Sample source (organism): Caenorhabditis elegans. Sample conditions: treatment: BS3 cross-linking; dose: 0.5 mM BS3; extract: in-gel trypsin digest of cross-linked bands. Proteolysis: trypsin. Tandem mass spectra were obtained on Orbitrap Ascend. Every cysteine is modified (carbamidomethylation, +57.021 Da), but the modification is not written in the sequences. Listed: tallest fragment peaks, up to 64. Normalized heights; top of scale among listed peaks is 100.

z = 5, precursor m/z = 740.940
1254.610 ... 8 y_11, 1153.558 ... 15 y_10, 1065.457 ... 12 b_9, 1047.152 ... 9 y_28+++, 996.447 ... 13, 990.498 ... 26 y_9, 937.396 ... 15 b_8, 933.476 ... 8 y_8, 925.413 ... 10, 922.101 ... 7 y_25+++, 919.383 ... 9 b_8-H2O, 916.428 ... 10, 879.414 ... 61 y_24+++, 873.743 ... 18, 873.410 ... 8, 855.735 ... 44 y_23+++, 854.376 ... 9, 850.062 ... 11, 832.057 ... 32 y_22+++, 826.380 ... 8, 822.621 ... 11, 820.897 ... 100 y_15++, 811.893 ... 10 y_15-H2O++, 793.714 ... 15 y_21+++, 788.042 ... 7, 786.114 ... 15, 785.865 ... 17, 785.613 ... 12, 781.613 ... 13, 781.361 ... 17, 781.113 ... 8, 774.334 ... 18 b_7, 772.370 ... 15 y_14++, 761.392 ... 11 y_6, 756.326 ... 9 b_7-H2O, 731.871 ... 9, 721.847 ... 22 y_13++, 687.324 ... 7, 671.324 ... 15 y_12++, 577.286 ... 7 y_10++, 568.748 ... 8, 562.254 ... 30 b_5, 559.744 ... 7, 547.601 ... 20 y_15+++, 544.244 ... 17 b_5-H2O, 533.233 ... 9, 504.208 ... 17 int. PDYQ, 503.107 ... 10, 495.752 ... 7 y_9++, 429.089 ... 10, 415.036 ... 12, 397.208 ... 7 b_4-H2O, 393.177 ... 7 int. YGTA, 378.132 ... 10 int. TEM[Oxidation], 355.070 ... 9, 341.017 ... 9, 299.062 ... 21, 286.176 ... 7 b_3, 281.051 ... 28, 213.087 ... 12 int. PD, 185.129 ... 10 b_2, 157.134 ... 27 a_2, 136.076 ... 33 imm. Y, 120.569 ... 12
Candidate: ALTEM[Oxidation]PDYQAADERPNNQPTTSTYGTANTENRK, firm, 99%
Modifications: oxidation on M5; Elemental formula: C152H238N46O60S; Share of listed intensity explained: 67%; Bond coverage: 18 of 32; Protein's organism: Caenorhabditis elegans; Precursor neutral mass: 3699.664 Da